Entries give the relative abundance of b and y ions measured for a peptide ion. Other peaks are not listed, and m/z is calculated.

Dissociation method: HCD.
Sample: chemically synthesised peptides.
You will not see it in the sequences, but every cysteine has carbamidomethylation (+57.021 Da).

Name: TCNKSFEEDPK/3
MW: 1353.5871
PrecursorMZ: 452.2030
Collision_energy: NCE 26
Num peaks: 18
147.11 80 y1+
244.17 999 y2+
262.09 140 b2+
376.13 10 b3+
434.19 50 b7++
488.24 20 y4+
498.71 40 b8++
504.22 20 b4+
547.26 40 y9++
556.22 170 b9++
591.26 30 b5+
617.28 50 y5+
627.28 100 y10++
738.32 40 b6+
764.35 20 y6+
851.38 120 y7+
867.37 40 b7+
996.41 10 b8+

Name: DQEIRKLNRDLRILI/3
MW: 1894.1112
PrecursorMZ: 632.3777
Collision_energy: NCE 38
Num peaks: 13
132.10 308 y1+
244.09 461 b2+
245.19 230 y2+
373.14 230 b3+
506.82 154 y8++
514.37 308 y4+
563.36 230 y9++
577.33 538 b9++
627.46 999 y5+
634.84 922 b10++
691.38 154 b11++
742.48 308 y6+
882.52 77 b14++

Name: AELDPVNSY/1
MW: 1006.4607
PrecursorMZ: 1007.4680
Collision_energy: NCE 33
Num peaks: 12
182.08 50 y1+
201.09 999 b2+
269.11 200 y2+
314.17 200 b3+
383.16 270 y3+
429.20 460 b4+
482.22 30 y4+
526.25 240 b5+
579.28 569 y5+
625.32 160 b6+
739.36 30 b7+
826.39 20 b8+

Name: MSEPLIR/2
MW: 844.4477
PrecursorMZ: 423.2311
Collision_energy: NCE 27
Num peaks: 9
175.12 110 y1+
219.08 140 b2+
249.67 130 y4++
288.20 50 y2+
348.12 30 b3+
401.29 50 y3+
498.34 999 y4+
627.38 340 y5+
714.41 859 y6+

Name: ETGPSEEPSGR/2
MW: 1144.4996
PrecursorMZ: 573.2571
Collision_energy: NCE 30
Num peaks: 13
175.12 20 y1+
231.10 70 b2+
232.14 40 y2+
319.17 50 y3+
416.23 999 y4+
429.70 549 y8++
458.21 330 y9++
508.74 60 y10++
545.27 470 y5+
674.31 280 y6+
761.34 320 y7+
858.40 200 y8+
915.42 380 y9+

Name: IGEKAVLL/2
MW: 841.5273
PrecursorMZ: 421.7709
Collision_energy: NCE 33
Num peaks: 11
132.10 559 y1+
171.11 170 b2+
245.19 250 y2+
300.16 60 b3+
428.25 220 b4+
499.29 390 b5+
543.39 40 y5+
598.36 999 b6+
672.43 50 y6+
711.44 280 b7+
729.45 190 y7+

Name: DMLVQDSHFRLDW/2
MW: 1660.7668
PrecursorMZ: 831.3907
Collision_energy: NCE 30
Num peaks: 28
205.10 80 y1+
247.07 999 b2+
320.12 50 y2+
360.16 929 b3+
459.23 150 b4+
480.74 20 y7++
538.25 30 y8++
587.29 20 b5+
589.31 130 y4+
602.28 110 y9++
615.29 120 b10++
651.81 240 y10++
671.83 50 b11++
702.31 10 b6+
708.36 150 y11++
729.35 200 b12++
736.38 190 y5+
773.88 50 y12++
873.44 120 y6+
926.40 30 b8+
960.47 250 y7+
1073.47 20 b9+
1075.50 290 y8+
1203.55 500 y9+
1229.57 20 b10+
1302.62 260 y10+
1415.71 50 y11+
1457.68 10 b12+

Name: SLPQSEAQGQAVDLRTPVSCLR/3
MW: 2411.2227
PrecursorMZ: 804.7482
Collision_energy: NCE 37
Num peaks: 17
175.12 350 y1+
201.12 60 b2+
288.20 80 y2+
535.27 70 y4+
551.31 999 y9++
608.83 130 y10++
693.88 80 y12++
731.39 160 y6+
786.42 220 y14++
832.43 150 y7+
850.45 70 y15++
885.97 300 y16++
950.49 80 y17++
994.00 480 y18++
1058.03 150 y19++
1101.62 80 y9+
1106.56 170 y20++

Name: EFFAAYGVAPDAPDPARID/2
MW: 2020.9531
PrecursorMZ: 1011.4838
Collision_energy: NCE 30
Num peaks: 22
277.12 210 b2+
403.23 30 y3+
424.19 150 b3+
495.22 150 b4+
533.76 30 y10++
566.26 170 b5+
569.28 40 y11++
571.32 999 y5+
729.32 60 b6+
783.40 130 y7+
786.35 90 b7+
854.44 519 y8+
885.41 70 b8+
956.45 30 b9+
969.46 50 y9+
1066.52 789 y10+
1137.55 609 y11+
1236.62 160 y12+
1293.64 559 y13+
1456.71 330 y14+
1527.74 120 y15+
1598.78 80 y16+

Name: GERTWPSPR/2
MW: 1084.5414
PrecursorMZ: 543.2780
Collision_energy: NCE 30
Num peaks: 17
175.12 400 y1+
187.07 180 b2+
272.17 190 y2+
343.17 320 b3+
359.20 110 y3+
364.18 90 b6++
407.70 30 b7++
444.22 110 b4+
450.25 979 y7++
456.26 999 y4+
514.77 30 y8++
630.30 380 b5+
642.34 370 y5+
727.35 30 b6+
743.38 649 y6+
814.38 679 b7+
911.44 60 b8+

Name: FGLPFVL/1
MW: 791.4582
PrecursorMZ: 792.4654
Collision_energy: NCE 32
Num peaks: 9
205.10 90 b2+
231.17 270 y2+
318.18 100 b3+
378.24 90 y3+
415.23 140 b4+
475.29 999 y4+
562.30 160 b5+
588.38 90 y5+
661.37 130 b6+